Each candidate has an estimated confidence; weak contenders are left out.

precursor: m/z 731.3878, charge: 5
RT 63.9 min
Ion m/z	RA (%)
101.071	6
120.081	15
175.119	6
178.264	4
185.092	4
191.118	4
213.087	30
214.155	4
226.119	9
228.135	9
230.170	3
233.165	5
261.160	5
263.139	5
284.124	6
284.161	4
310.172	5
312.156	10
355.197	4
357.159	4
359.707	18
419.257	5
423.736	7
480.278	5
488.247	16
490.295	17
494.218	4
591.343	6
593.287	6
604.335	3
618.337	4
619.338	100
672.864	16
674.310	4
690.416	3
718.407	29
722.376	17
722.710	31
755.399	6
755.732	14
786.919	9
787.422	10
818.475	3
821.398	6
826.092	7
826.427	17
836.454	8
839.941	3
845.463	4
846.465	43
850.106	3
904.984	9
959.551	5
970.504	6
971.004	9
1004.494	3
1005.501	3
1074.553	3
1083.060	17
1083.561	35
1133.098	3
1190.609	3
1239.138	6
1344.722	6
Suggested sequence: (+304.21)-GGAEVQIFAPDVPQMHVIDHTK(+304.21)GEPSER
P(correct): 99%
Modifications: a TMTpro tag on the N-terminus and a TMTpro tag on K22
Backbone bonds with an ion: 18 of 27
Measured neutral mass: 3651.903 Da
Order not shown by the fragments: G1-G2, F8-A9, P10-D11, P13-Q14, I18-D19, T21-K22, G23-E24, P25-E27
Ion assignments: 175.119 is y1 | 488.247 is y4 | 674.310 is y6 | 604.335 is y8^2 | 1344.722 is y9 | 672.864 is y9^2 | 786.919 is y11^2 | 836.454 is y12^2 | 904.984 is y13^2 | 970.504 is y14^2 | 1083.060 is y16^2 | 722.376 is y16^3 | 755.399 is y17^3 | 826.092 is y19^3 | 419.257 is b2 | 490.295 is b3 | 619.338 is b4 | 718.407 is b5 | 846.465 is b6 | 959.551 is b7 | 1074.553 is y16-17^2 | 591.343 is a4 | 690.416 is a5 | 818.475 is a6 | 185.092 is internal PS | 213.087 is internal PD | 226.119 is internal PQ | 228.135 is internal VQ | 233.165 is internal IF-28 | 261.160 is internal IF | 284.124 is internal APD | 312.156 is internal PDV | 357.159 is internal PQM | 494.218 is internal PQMH | 593.287 is internal PQMHV | 101.071 is immonium Q | 120.081 is immonium F | 722.710 is y16^3+i | 755.732 is y17^3+i | 787.422 is y11^2+i | 826.427 is y19^3+i | 971.004 is y14^2+i | 1083.561 is y16^2+i

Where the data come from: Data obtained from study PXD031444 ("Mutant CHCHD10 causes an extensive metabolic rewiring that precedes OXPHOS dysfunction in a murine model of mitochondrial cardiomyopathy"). This one is from Mus musculus. The sample: material: heart. The protease here was trypsin. Tandem mass spectra were obtained on Orbitrap Fusion Lumos by means of HCD fragmentation.